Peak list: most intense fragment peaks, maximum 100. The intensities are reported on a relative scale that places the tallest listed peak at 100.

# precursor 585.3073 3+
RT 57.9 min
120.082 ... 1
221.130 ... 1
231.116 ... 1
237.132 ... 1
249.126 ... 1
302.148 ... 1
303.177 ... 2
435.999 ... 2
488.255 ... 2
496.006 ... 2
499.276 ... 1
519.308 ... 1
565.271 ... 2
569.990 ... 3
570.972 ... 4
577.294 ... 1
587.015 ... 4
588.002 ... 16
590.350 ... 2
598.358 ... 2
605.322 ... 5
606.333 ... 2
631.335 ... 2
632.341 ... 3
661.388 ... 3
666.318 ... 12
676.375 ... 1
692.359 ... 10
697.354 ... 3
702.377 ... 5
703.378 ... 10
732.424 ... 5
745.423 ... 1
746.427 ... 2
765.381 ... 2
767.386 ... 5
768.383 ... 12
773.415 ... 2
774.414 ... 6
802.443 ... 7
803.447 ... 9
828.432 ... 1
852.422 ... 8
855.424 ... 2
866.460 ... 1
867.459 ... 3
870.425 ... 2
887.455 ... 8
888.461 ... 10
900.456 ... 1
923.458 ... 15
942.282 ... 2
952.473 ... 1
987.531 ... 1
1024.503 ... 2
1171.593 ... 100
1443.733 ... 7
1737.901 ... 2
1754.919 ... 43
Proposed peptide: VGDKVVFGPYSGSNTVK
Confidence: 90%
Chemical formula: C79H124N20O25 | Mass error: -2.6 ppm | Bonds covered: 6 of 16 | Species: Pseudomonas fluorescens | Order not fixed by the main ion series: V1-V6, G12-K17
Labelled peaks: 605.322 y6 | 692.359 y7 | 855.424 y8 | 952.473 y9 | 598.358 b6 | 745.423 b7 | 802.443 b8 | 120.082 imm F
Likely also present: FTASVTFDQR, 2+, precursor 586.29. Ions: 249.126 b2 | 303.177 y2 | 565.271 y4 | 666.318 y5 | 852.422 y7 | 923.458 y8 | 1024.503 y9

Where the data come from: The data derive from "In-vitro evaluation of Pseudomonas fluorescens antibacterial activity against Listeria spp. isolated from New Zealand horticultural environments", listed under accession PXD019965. Sample organism: Pseudomonas fluorescens. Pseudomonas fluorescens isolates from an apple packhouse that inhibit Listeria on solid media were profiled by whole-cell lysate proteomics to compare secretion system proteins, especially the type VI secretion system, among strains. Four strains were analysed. Cultures grown 24 h in BHI broth, pelleted; whole-cell lysates urea-denatured, cysteines alkylated with iodoacetamide, trypsin digested; nanoLC-MS/MS on TripleTOF 6600 with information-dependent acquisition, ProteinPilot search against UniProt P. fluorescens. Sample details: material: cells; medium: BHI broth; time: 24 h growth; extract: whole-cell lysate, tryptic digest. Protease: trypsin. Instrument used: TripleTOF 6600.